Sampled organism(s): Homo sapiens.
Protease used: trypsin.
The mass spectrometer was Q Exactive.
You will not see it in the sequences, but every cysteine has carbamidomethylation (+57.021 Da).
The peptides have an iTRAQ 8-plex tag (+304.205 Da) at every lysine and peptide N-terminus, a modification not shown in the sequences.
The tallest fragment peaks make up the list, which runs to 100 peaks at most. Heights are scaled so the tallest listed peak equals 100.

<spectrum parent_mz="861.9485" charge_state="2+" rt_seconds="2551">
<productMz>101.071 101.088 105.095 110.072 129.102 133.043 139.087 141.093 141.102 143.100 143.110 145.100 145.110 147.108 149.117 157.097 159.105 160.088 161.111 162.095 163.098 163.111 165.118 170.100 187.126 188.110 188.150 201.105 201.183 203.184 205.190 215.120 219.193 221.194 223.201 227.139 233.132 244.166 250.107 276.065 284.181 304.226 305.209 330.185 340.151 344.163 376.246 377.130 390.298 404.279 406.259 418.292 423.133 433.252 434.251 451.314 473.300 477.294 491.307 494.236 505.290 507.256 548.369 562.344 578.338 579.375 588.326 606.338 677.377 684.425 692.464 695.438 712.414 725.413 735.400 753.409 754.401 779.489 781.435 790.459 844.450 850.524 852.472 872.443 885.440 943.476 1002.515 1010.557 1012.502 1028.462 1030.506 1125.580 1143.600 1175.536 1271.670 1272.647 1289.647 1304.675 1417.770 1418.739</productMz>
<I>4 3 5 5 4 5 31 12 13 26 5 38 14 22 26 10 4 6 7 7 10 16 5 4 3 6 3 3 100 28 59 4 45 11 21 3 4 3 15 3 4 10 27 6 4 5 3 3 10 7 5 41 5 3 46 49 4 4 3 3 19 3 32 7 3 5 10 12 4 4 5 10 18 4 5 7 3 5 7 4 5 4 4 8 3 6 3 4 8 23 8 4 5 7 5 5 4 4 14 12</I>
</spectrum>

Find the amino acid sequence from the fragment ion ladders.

For precursor m/z 861.9485 and charge 2+: neutral mass 1721.882 Da.

y ions, from the C-terminus, starting at water plus a proton (19.018):
y1 451.314: +432.296 = K(+304.21)
y2 548.369: +97.055 = P
y3 695.438: +147.069 = F
y? 1289.647: +594.209 = an unresolved gap
Between the last y ion and the whole peptide (MH+): 433.24 = E with the terminal +304.21

b ladder from the N-terminus, baseline proton = 1.007:
b1 434.251: +433.244 = E with the terminal +304.21
b2 505.290: +71.039 = A
b3 606.338: +101.048 = T
b4 753.409: +147.071 = F
b6 1028.462: +275.053 = tentatively C(+57.02) + D, order unknown
b7 1175.536: +147.074 = F
What is left from the last b ion to MH+ less water: 529.34 = tentatively K(+304.21) + P, order unknown

That gives EATF[275.053 Da]FPK; these steps do not settle the rest.

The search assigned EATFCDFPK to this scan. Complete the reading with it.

C[+57.0215]D accounts for the 275.053 gap (calc. 275.058).
Its calculated mass is 1721.891 Da, and the precursor gives 1721.882.

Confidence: high
Assigned peaks: y(1) (451.314) | b(1) (434.251) | y(2) (548.369) | b(6) (1028.462) | b(2) (505.290) | b(3) (606.338) | y(3) (695.438) | b(3)-H2O (588.326) | b(4) (753.409) | b(7) (1175.536) | immonium C(cam) (133.043) | a(1) (406.259) | b(4)-H2O (735.400) | int FCD (423.133) | a(2) (477.294) | a(4) (725.413) | y(8) (1289.647) | a(3) (578.338)